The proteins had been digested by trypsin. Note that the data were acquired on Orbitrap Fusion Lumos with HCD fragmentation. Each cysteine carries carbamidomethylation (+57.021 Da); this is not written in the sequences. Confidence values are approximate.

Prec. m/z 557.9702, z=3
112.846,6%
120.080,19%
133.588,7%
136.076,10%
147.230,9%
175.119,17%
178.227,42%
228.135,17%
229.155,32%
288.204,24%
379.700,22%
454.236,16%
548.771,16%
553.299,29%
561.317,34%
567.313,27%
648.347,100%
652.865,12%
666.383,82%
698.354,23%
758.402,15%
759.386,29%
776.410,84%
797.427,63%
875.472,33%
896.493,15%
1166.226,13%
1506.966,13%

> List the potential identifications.
VPEVQLMVQSSWLR
Confidence: confident, 99%
Not ruled out: none close

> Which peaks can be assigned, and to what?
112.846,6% ?
120.080,19% ?
133.588,7% ?
136.076,10% ?
147.230,9% ?
175.119,17% y_1
178.227,42% ?
228.135,17% internal VQ
229.155,32% ?
288.204,24% y_2
379.700,22% y_6-H2O++
454.236,16% ?
548.771,16% ?
553.299,29% b_5
561.317,34% y_4
567.313,27% internal PEVQL
648.347,100% y_5
652.865,12% ?
666.383,82% b_6
698.354,23% internal PEVQLM
758.402,15% y_6-H2O
759.386,29% y_6-NH3
776.410,84% y_6
797.427,63% b_7
875.472,33% y_7
896.493,15% b_8
1166.226,13% ?
1506.966,13% ?

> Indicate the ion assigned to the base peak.
The ion observed at m/z 648.347 is y_5. It represents the last 5 residues (SSWLR), charge 1+.

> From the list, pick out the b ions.
b5, b6, b7 and b8.

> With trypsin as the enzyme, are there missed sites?
No site was missed.

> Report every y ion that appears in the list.
y1, y2, y4, y5, y6 and y7.